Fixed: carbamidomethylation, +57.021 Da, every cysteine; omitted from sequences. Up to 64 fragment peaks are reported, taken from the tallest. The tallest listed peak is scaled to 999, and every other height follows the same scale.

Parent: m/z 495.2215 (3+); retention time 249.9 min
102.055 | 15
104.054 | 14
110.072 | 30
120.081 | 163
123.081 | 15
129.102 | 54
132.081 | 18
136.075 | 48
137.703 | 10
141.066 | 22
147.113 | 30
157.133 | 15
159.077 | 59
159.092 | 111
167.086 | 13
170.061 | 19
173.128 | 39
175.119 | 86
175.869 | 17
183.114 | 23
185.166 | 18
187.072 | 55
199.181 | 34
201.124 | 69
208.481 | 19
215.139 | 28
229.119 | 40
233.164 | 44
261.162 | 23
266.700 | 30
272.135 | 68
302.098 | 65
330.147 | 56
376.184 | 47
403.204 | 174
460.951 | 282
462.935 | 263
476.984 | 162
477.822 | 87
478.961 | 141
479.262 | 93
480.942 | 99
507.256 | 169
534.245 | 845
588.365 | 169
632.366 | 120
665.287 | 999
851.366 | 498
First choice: GEDLFAWMMNNR
Posterior probability: 0.99
Elemental formula: C64H94N18O19S2
Mass error: +2.9 ppm
Share of listed intensity explained: 61%
Cleavages seen: 7 of 11
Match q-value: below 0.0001
From protein: Translocation protein SEC62 (BN1205_014210, A0A0F7UQZ1)
Residues: 44-55
Precursor neutral mass: 1482.643 Da
Fragment annotation:
- y1 +R, 175.119
- y3 +NN, 403.204
- y4 +M, 534.245
- y5 +M, 665.287
- y6 +W, 851.366
- b2 +GE, 187.072
- b3 +D, 302.098
- y2-NH3, 272.135
- a2, 159.077
- internal-DL-CO, 201.124
- internal-DL, 229.119
- internal-LF-CO, 233.164
- internal-LF, 261.162
- internal-DLF, 376.184
- imm. E, 102.055
- imm. M, 104.054
- imm. F, 120.081
- imm. W, 159.092

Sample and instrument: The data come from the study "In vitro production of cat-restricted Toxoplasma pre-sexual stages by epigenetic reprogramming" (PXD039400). Species listed for the study: Homo sapiens and Toxoplasma gondii RH. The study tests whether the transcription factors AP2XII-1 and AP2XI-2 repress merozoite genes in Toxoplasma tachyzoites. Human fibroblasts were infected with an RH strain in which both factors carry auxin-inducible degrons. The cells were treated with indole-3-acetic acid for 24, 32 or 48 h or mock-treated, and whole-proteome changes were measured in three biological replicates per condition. Conditions of this sample: strain: RH AP2XII-1 mAID / AP2XI-2 mAID; material: infected human foreskin fibroblast cells; genotype: AP2XII-1 and AP2XI-2 conditional double knockdown (auxin-inducible degron); treatment: indole-3-acetic acid (AP2 depletion); time: 48 h; medium: DMEM with 10% fetal bovine serum. Protease used: trypsin. Instrument | Q Exactive HF.